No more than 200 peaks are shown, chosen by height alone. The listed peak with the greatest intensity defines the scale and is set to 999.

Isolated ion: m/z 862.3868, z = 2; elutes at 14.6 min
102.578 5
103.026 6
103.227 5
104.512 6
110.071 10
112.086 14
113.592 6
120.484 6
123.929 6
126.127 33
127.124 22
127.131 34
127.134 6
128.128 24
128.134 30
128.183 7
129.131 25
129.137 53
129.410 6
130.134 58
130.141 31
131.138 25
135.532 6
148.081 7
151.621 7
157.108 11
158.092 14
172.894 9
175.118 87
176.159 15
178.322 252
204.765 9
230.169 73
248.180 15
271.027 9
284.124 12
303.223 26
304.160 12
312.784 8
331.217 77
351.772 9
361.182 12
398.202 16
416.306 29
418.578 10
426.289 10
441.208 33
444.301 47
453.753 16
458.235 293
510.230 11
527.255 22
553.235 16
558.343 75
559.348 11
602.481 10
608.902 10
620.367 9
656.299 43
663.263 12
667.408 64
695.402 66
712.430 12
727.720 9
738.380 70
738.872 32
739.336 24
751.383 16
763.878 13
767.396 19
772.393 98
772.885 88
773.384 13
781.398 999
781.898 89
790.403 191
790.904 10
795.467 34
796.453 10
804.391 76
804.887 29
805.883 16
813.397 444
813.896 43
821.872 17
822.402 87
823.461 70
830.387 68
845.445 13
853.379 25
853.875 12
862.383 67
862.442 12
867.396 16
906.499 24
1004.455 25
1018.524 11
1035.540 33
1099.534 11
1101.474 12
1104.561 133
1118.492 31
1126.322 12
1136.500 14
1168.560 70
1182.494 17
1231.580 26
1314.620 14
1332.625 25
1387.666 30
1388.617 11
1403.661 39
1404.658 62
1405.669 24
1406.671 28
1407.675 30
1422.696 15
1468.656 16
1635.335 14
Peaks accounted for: 813.397 -> precursor-H3PO4++, 458.235 -> y4, 175.118 -> y1, 331.217 -> b1, 558.343 -> b3, 230.169 -> cleaved tag, 823.461 -> b5, 1168.560 -> b8-H3PO4, 830.387 -> precursor-CH4SO++, 862.383 -> precursor++, 695.402 -> b4, 667.408 -> a4, 130.134 -> reporter, 129.137 -> reporter, 444.301 -> b2, 813.896 -> precursor-H3PO4++ iso1, 656.299 -> y6-H3PO4, 127.131 -> reporter, 795.467 -> a5, 441.208 -> y4-NH3, 126.127 -> reporter, 1035.540 -> b7-CH4SO, 130.141 -> reporter, 128.134 -> reporter, 416.306 -> a2, 303.223 -> a1, 129.131 -> reporter, 853.379 -> precursor-H2O++, 131.138 -> reporter, 128.128 -> reporter, 906.499 -> b6-CH4SO, 127.124 -> reporter, 527.255 -> y5-H3PO4, 1182.494 -> y10-H3PO4, 112.086 -> imm(R-NH3), 158.092 -> y1-NH3, 304.160 -> y2, 284.124 -> int. PGE, 361.182 -> y3, 853.875 -> precursor-H2O++ iso1, 157.108 -> y1-H2O, 559.348 -> b3 iso1, 1099.534 -> b7, 426.289 -> b2-H2O, 110.071 -> imm(H), 127.134 -> reporter
Top candidate: [TMT6plex]-TINHQM[Oxidation]ES[Phospho]PGER
How sure: 0.99
Calculated mass: 1722.7599 Da
Error: -0.5 ppm
Matched intensity: 43%
Bonds covered: 10 of 11

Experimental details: Species of origin: Mus musculus. Cleavage enzyme: trypsin. The experiment used Orbitrap Fusion Lumos as its mass spectrometer.